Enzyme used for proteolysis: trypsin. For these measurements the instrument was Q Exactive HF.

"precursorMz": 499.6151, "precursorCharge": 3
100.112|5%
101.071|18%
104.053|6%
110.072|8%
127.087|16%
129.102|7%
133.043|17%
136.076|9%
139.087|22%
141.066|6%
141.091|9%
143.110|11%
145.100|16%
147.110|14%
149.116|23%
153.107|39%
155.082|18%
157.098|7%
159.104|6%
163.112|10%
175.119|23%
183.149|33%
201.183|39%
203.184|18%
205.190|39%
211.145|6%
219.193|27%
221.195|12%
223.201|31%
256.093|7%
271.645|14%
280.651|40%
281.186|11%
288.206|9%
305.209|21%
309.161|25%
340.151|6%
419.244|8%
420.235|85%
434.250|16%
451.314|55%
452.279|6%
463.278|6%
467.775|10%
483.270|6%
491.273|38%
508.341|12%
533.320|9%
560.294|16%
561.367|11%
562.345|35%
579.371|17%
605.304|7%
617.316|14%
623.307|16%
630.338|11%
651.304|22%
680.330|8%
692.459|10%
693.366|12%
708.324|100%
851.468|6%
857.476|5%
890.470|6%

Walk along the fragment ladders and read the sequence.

The 3+ precursor ion, m/z 499.6151, has neutral mass 1495.823 Da.

From the C-terminus, the y series, with water plus one proton (19.018) as its origin:
y1 451.314: +432.296 = K(+304.21)
y2 579.371: +128.057 = Q
y3 692.459: +113.088 = L/I
Intact peptide (MH+) less the final y ion: 804.37 = a gap that this step does not resolve

The b ions, taken from the N-terminus, build up from a proton (1.007):
b1 420.235: +419.228 = D with the terminal +304.21
b2 491.273: +71.038 = A
b3 651.304: +160.031 = C(+57.02)
b4 708.324: +57.020 = G

Between the cleavages of b 708.324 and y 692.459, by the precursor mass: 97.06 = P

The spectrum is assigned to [iTRAQ8plex]-DAC[Carbamidomethyl]GPLQK[iTRAQ8plex], calculated mass 1495.828 Da. The mass differences alone cannot distinguish L from I.

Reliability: near certain, 99%
Fragment matches:
* 101.071 = immonium Q
* 133.043 = immonium C(cam)
* 305.209 = intact tag
* 420.235 = b1
* 451.314 = y1
* 463.278 = a2
* 491.273 = b2
* 562.345 = y2-17
* 579.371 = y2
* 623.307 = a3
* 651.304 = b3
* 680.330 = a4
* 692.459 = y3
* 708.324 = b4